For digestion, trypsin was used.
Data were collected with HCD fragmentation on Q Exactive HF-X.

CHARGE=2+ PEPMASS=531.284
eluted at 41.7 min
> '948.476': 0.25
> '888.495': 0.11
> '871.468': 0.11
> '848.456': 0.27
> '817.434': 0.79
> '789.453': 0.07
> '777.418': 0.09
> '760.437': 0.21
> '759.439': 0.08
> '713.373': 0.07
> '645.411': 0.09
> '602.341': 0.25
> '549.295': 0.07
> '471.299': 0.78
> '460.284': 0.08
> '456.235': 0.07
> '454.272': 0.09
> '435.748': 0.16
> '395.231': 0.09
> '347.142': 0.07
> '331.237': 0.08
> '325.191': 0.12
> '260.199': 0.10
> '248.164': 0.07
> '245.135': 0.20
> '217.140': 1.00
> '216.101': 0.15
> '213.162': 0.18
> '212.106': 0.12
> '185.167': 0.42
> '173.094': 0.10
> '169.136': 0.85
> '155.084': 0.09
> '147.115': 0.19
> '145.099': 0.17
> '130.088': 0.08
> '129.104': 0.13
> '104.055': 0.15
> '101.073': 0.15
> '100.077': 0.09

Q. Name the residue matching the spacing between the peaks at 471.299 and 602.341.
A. Taking the difference yields 131.042, in agreement with methionine (M), residue mass 131.040.

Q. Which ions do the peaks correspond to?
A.
ion	m/z
y1 +K	147.115
y2 +L	260.199
y4 +PN	471.299
y5 +M	602.341
y7 +SQ	817.434
y8 +M	948.476
b2 +IM	245.135
y1-H2O	129.104
y1-NH3	130.088
y4-NH3	454.272
y6-NH3	713.373
a2	217.140
int(PN)	212.106
int(SQ)	216.101
int(PNL)	325.191
int(MSQ)	347.142
int(MPNL)	456.235
immonium Q	101.073
immonium M	104.055

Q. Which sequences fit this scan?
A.
#1 IMSQMPNLK | 99%

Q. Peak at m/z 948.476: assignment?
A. You are looking at y8 at m/z 948.476, which corresponds to the last 8 residues (MSQMPNLK), charge 1+.

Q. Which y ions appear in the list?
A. y1, y2, y4, y5, y7 and y8.

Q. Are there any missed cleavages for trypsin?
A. There are none.